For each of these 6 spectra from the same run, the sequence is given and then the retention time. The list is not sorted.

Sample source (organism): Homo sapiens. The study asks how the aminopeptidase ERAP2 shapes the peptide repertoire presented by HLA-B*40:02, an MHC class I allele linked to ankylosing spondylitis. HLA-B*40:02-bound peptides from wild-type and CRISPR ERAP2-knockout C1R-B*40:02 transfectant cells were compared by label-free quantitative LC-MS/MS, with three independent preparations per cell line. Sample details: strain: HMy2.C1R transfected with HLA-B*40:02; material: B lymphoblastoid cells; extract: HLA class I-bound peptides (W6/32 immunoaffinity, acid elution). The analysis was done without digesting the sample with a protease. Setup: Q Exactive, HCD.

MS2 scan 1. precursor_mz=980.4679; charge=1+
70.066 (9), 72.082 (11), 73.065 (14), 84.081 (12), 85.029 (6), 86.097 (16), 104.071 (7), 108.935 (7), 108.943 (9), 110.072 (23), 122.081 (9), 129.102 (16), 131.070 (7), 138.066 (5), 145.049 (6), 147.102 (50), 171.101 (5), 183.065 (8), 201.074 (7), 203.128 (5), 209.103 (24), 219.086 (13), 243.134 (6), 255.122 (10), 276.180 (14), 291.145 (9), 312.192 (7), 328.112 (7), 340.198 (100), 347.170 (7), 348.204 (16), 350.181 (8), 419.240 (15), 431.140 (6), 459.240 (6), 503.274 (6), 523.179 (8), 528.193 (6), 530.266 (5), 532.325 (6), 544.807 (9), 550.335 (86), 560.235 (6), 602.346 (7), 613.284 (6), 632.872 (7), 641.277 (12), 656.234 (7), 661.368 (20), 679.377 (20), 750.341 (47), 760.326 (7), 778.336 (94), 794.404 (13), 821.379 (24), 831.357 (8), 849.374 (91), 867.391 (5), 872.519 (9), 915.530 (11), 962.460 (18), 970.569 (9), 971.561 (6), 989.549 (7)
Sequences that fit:
1. GEDEPLHAL | secure
Ion assignments:
* 70.066 = imm. P
* 86.097 = imm. L/I
* 110.072 = imm. H
* 209.103 = HA internal
* 340.198 = y3
* 348.204 = PLH internal
* 419.240 = PLHA internal
* 431.140 = b4
* 528.193 = b5
* 550.335 = y5
* 613.284 = a6
* 641.277 = b6
* 661.368 = y6-H2O
* 679.377 = y6
* 750.341 = a7
* 760.326 = b7-H2O
* 778.336 = b7
* 794.404 = y7
* 821.379 = a8
* 831.357 = b8-H2O
* 849.374 = b8
* 962.460 = prec-H2O
Retention time: 55.5 min

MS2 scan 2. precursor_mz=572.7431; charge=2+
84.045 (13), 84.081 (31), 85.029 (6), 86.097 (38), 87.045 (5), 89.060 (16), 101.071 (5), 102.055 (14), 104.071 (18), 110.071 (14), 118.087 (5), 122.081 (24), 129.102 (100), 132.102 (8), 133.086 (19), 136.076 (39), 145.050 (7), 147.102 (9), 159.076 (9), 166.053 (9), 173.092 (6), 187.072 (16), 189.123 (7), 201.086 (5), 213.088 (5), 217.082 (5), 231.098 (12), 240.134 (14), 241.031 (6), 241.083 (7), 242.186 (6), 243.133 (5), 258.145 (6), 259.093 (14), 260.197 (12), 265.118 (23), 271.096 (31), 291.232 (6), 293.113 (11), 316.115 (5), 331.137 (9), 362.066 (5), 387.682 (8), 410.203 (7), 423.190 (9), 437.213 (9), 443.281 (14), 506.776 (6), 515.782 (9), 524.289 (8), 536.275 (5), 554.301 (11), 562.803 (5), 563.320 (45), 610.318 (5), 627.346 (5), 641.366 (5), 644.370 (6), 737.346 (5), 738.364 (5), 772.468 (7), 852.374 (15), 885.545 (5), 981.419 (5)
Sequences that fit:
1. YEDSNIKEM(ox) | secure
Ion assignments:
* 84.045 = imm. E-H2O
* 84.081 = imm. K-NH3
* 86.097 = imm. L/I
* 102.055 = imm. E
* 136.076 = imm. Y
* 166.053 = y1
* 231.098 = y2-CH4SO
* 265.118 = a2
* 293.113 = b2
* 423.190 = y3
* 536.275 = y4
* 737.346 = y6
* 852.374 = y7
* 981.419 = y8
Retention time: 28.3 min

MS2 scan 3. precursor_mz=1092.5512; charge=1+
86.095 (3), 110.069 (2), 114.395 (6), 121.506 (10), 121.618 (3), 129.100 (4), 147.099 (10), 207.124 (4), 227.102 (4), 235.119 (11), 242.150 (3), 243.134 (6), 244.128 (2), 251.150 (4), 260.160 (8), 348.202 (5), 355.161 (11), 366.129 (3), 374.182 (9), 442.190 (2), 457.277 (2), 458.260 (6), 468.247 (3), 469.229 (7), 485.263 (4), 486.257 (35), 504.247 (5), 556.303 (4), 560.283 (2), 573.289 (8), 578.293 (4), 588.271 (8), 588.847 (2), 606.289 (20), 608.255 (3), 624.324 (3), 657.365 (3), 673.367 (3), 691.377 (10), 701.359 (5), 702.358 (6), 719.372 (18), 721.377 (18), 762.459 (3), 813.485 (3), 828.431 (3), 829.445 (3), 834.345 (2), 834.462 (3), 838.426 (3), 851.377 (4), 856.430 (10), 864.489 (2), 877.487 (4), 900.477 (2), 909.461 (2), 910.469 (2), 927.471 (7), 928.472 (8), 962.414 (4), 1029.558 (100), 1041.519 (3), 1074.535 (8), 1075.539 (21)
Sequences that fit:
1. EELPHIHAF | secure
Ion assignments:
* 86.095 = imm. L/I
* 110.069 = imm. H
* 348.202 = LPH internal
* 374.182 = y3
* 469.229 = b4
* 485.263 = PHIH internal
* 578.293 = a5
* 606.289 = b5
* 624.324 = y5
* 691.377 = a6
* 701.359 = b6-H2O
* 719.372 = b6
* 721.377 = y6
* 828.431 = a7
* 834.462 = y7
* 838.426 = b7-H2O
* 856.430 = b7
* 909.461 = b8-H2O
* 910.469 = b8-H2O iso1
* 927.471 = b8
* 1074.535 = prec-H2O
Retention time: 65.5 min

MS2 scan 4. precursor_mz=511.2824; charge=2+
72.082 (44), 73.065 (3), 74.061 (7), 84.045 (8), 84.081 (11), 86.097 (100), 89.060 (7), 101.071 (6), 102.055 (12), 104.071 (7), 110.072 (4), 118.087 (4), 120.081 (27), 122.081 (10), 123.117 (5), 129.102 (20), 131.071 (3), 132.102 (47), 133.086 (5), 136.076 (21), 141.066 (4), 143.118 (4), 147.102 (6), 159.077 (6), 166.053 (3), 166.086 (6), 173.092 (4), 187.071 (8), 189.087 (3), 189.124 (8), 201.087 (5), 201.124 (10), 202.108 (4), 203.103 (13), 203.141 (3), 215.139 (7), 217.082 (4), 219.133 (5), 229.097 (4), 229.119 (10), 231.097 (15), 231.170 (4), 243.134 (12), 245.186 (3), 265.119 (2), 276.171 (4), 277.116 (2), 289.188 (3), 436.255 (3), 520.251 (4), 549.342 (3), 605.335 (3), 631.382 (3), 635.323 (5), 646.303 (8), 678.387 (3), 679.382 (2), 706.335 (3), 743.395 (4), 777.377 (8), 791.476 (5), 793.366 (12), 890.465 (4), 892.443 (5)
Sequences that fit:
1. TELELFKAA | secure
Ion assignments:
* 74.061 = a1
* 84.045 = imm. E-H2O
* 84.081 = imm. K-NH3
* 86.097 = imm. L/I
* 102.055 = imm. E
* 120.081 = imm. F
* 203.103 = a2
* 231.097 = b2
* 289.188 = y3
* 436.255 = y4
* 549.342 = y5
* 678.387 = y6
* 791.476 = y7
Retention time: 75.5 min

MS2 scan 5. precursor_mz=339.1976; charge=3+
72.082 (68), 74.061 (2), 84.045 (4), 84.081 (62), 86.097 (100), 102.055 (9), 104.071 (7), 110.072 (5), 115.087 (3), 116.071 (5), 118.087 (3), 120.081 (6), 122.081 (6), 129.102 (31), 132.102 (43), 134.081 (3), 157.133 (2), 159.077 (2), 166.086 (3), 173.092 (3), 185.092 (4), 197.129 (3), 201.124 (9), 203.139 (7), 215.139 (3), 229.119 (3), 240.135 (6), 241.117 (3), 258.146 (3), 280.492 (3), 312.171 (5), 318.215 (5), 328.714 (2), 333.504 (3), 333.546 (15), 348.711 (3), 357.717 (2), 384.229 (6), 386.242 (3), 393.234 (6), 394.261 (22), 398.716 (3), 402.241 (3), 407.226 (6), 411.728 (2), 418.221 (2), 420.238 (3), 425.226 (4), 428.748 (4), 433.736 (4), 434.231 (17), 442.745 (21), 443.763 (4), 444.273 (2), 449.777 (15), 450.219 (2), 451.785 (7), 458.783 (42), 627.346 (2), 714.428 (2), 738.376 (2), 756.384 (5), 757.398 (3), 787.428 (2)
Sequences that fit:
1. KEKKDPSAL | probable
Ion assignments:
* 84.045 = imm. E-H2O
* 84.081 = imm. K-NH3
* 86.097 = imm. L/I
* 102.055 = imm. E
* 132.102 = y1
* 203.139 = y2
* 240.135 = b2-H2O
* 241.117 = b2-NH3
* 258.146 = b2
* 386.242 = b3
* 398.716 = b7-NH3++
* 407.226 = b7++
* 433.736 = b8-H2O++
* 434.231 = b8-NH3++
* 442.745 = b8++
Retention time: 13.3 min

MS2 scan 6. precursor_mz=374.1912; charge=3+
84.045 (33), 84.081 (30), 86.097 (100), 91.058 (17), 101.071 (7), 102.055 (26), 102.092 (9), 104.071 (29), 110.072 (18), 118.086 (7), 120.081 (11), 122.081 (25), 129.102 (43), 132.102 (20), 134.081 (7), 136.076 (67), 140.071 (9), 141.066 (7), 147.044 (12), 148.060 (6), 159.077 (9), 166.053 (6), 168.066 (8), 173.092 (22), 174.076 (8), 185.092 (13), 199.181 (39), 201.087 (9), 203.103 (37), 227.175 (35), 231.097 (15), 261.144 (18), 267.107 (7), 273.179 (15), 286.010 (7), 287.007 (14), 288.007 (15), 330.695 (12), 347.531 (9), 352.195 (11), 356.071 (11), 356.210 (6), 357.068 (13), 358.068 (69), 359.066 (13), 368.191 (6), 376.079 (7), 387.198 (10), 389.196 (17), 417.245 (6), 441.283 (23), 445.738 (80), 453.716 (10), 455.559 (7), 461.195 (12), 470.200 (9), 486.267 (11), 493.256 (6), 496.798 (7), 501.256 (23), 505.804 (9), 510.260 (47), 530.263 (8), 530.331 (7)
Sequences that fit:
1. TETEDRRTL | secure
Ion assignments:
* 84.045 = imm. E-H2O
* 86.097 = imm. L/I
* 102.055 = imm. E
* 132.102 = y1
* 203.103 = a2
* 231.097 = b2
* 273.179 = y4++
* 330.695 = y5++
* 368.191 = prec-H2O+++
* 445.738 = y7++
* 501.256 = y8-H2O++
* 510.260 = y8++
Retention time: 24.2 min